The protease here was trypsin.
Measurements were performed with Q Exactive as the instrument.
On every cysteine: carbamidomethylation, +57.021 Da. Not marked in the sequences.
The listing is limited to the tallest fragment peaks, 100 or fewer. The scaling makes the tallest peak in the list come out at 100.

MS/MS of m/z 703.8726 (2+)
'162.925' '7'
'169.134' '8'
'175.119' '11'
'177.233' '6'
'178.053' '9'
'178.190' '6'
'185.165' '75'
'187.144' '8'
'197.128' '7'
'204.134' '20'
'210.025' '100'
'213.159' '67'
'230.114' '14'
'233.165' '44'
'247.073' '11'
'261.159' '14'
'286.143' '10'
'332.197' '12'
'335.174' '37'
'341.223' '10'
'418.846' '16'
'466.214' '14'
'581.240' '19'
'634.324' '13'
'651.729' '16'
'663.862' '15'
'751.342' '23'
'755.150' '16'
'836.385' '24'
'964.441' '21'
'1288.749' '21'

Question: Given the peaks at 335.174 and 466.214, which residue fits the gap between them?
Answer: The peaks are 131.040 apart, matching methionine (M) with residue mass 131.040.

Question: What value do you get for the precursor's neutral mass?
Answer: 1405.731 Da, obtained as 2 × (m/z − 1.00728).

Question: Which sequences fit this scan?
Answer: VLLTTQGIDMMGK (very strong)

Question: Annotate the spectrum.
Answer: 204.13 is y2 | 335.17 is y3 | 466.21 is y4 | 581.24 is y5 | 751.34 is y7 | 213.16 is b2 | 185.17 is a2